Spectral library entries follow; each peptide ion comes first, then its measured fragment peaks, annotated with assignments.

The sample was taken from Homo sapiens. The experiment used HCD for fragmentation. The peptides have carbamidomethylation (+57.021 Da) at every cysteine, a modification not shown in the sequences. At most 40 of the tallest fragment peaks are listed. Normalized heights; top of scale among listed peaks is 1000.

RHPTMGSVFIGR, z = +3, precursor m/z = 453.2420
120.083 = 200
129.105 = 63
139.100 = 169
158.095 = 62
159.115 = 72
171.115 = 63
175.121 = 252
181.096 = 79
199.180 = 403
215.113 = 91 (y2-NH3)
223.634 = 217
227.174 = 84
232.139 = 203 (y2)
233.164 = 150
237.631 = 402 (b4-H2O++)
246.640 = 135 (b4++)
265.152 = 57
266.172 = 59 (a2)
277.140 = 105 (b2-NH3)
290.144 = 237
294.166 = 463 (b2)
340.667 = 81 (b6++)
345.223 = 350 (y3)
366.171 = 58
375.177 = 216 (b7-H2O++)
405.170 = 64
448.237 = 63
474.255 = 287 (b4-H2O)
492.291 = 1000 (y4)
534.213 = 61
591.359 = 185 (y5)
678.391 = 140 (y6)
680.323 = 93 (b6)
681.279 = 699
735.411 = 379 (y7)
749.347 = 211 (b7-H2O)
767.357 = 119 (b7)
794.366 = 64
838.434 = 54
866.446 = 167
Match probability: 99%

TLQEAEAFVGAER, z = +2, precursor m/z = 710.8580
101.071 = 589 (Q immonium)
102.055 = 122 (E immonium)
110.071 = 157
120.081 = 234 (F immonium)
127.087 = 169
129.102 = 161
136.076 = 126
147.113 = 123
159.092 = 123
175.119 = 319 (y1)
187.144 = 1000 (a2)
195.089 = 266
201.086 = 176 (int EA)
201.123 = 114
215.139 = 372 (b2)
228.134 = 129 (int VGA)
242.151 = 117 (int LQ)
258.108 = 312 (int QE)
272.124 = 115 (int AEA)
343.198 = 168 (b3)
432.219 = 459 (y4)
472.238 = 113 (b4)
512.197 = 130
517.209 = 288
531.291 = 285 (y5)
594.784 = 631 (y11-H2O++)
609.269 = 120
678.357 = 494 (y6)
749.392 = 660 (y7)
817.491 = 227
878.435 = 624 (y8)
916.556 = 137
949.473 = 728 (y9)
967.445 = 144
1078.515 = 708 (y10)
1132.449 = 133
1133.461 = 253
1189.557 = 201 (y11-NH3)
1192.597 = 110
1206.574 = 336 (y11)
Match probability: 99%

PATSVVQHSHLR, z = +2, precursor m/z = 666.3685
141.103 = 274 (a2)
169.098 = 424 (b2)
175.120 = 270 (y1)
252.136 = 119 (b3-H2O)
270.147 = 408 (b3)
288.157 = 78 (int TSV)
288.205 = 152 (y2)
321.160 = 70
329.185 = 43 (a4)
339.168 = 264 (b4-H2O)
357.180 = 189 (b4)
359.032 = 194
391.197 = 81
420.228 = 97
425.265 = 171 (y3)
428.251 = 132 (a5)
438.238 = 300 (b5-H2O)
456.246 = 200 (b5)
512.296 = 363 (y4)
531.798 = 157 (y9++)
555.320 = 120 (b6)
573.318 = 141 (y10-H2O++)
573.816 = 169 (y10-H2O++ M+1)
582.322 = 474 (y10++)
617.841 = 200 (y11++)
618.339 = 205 (y11++ M+1)
649.358 = 635 (y5)
657.361 = 456 (prec-H2O++)
657.862 = 511 (prec-H2O++ M+1)
683.382 = 74 (b7)
760.397 = 47 (y6-NH3)
777.416 = 703 (y6)
820.441 = 72 (b8)
876.485 = 1000 (y7)
975.554 = 286 (y8)
1062.586 = 376 (y9)
1157.611 = 75 (b11)
1158.618 = 81 (b11 M+1)
1163.634 = 318 (y10)
1234.672 = 111 (y11)
Match probability: 99%

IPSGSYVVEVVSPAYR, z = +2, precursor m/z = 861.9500
120.817 = 34
175.118 = 49 (y1)
179.350 = 46
183.149 = 75 (a2)
185.091 = 59 (int PS)
209.528 = 45
211.144 = 52 (b2)
252.214 = 49
329.144 = 73 (int PSGS)
410.152 = 63
457.891 = 61
474.198 = 141
492.209 = 97 (int PSGSY)
506.270 = 325 (y4)
577.291 = 69
591.275 = 384 (int PSGSYV)
593.304 = 457 (y5)
605.287 = 80 (b6)
611.328 = 603
690.355 = 103
692.372 = 481 (y6)
791.441 = 475 (y7)
805.417 = 433 (y15++)
819.386 = 104
852.938 = 114 (prec-H2O++)
920.482 = 592 (y8)
921.474 = 236
932.467 = 87 (b9)
1019.543 = 1000 (y9)
1118.626 = 490 (y10)
1199.658 = 99
1281.687 = 103 (y11)
1425.738 = 141 (y13)
1512.752 = 248 (y14)
Match probability: 99%

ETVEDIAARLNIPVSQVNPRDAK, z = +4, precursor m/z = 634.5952
120.081 = 197
129.102 = 314 (y1-H2O)
130.086 = 211 (y1-NH3)
140.070 = 147
147.113 = 488 (y1)
169.134 = 222 (int PV-CO)
185.093 = 148
197.129 = 193 (int PV)
199.054 = 216
201.123 = 265 (y2-NH3)
203.103 = 167 (a2)
213.087 = 311 (b2-H2O)
218.150 = 480 (y2)
229.118 = 207 (int VE)
231.097 = 171 (b2)
260.197 = 211
266.149 = 168
291.047 = 395
294.145 = 233
301.188 = 167
308.074 = 195
312.155 = 187 (b3-H2O)
419.106 = 566
507.771 = 163 (y9++)
556.224 = 154 (b5-H2O)
586.332 = 196 (y5)
605.831 = 653 (y11++)
617.019 = 329 (y17+++)
654.710 = 203 (y18+++)
693.056 = 354 (y19+++)
700.371 = 271 (y6)
736.071 = 292 (y20+++)
736.417 = 1000
736.737 = 328
737.431 = 250
769.426 = 150
799.442 = 215 (y7)
849.512 = 166
996.551 = 155
1014.534 = 309 (y9)
Match probability: 99%